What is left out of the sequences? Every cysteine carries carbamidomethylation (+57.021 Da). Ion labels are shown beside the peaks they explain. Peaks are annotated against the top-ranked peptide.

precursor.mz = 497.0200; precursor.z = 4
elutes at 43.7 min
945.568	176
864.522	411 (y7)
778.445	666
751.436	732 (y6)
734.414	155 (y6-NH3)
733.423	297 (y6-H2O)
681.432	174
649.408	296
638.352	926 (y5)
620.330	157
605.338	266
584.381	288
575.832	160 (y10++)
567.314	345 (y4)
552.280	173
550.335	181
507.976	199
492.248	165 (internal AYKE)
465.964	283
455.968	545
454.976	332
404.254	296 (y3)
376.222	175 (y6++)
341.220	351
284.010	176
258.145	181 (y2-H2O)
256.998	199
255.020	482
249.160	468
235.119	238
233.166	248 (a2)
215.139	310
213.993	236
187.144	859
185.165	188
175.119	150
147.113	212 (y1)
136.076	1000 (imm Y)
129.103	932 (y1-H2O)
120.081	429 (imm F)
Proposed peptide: LFKMDEASAQLLAYKEK (confidence 90%)
PTMs: none | Elemental formula: C90H145N21O27S | Monoisotopic mass: 1984.0339 Da | Bonds covered: 7 of 16 | From protein: MANSC domain-containing protein 1 (MANSC1, Q9H8J5) | Location: 185-201

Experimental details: The sample derives from Homo sapiens. The proteins were cleaved with trypsin. MS2 fragmentation method: HCD.